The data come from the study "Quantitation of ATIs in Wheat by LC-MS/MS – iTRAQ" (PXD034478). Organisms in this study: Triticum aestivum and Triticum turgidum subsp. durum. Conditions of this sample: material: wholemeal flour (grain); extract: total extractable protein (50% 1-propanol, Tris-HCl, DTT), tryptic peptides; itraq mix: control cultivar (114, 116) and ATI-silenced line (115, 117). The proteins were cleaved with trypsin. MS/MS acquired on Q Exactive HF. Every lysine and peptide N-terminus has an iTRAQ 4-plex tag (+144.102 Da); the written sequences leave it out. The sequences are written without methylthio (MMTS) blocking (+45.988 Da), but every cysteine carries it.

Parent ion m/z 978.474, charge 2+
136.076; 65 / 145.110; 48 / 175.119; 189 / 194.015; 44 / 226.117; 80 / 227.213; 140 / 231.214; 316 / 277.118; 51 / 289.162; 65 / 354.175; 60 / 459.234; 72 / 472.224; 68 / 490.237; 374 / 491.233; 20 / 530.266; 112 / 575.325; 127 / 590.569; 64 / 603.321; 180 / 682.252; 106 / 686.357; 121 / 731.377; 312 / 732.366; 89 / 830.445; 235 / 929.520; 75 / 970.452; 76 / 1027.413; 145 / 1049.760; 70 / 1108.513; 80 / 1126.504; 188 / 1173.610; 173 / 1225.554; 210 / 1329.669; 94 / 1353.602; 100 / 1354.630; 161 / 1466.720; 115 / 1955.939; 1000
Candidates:
1. GSSNLQVVCFEINAER: 98%
Mods: only the fixed ones; Elemental formula: C79[13C]3H134N23[15N]O27S2; Calculated monoisotopic mass: 1954.9363 Da; Bonds covered: 8 of 15; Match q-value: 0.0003
Labelled peaks: 1955.939 -> precursor, 490.237 -> b4, 731.377 -> b6, 830.445 -> b7, 1225.554 -> y10, 175.119 -> y1, 1126.504 -> y9, 603.321 -> b5, 1354.630 -> b11, 1027.413 -> y8, 575.325 -> a5, 1466.720 -> y12, 1353.602 -> y11, 1108.513 -> y9-H2O, 929.520 -> b8, 472.224 -> b4-H2O, 289.162 -> b2, 277.118 -> internal FE, 145.110 -> cleaved tag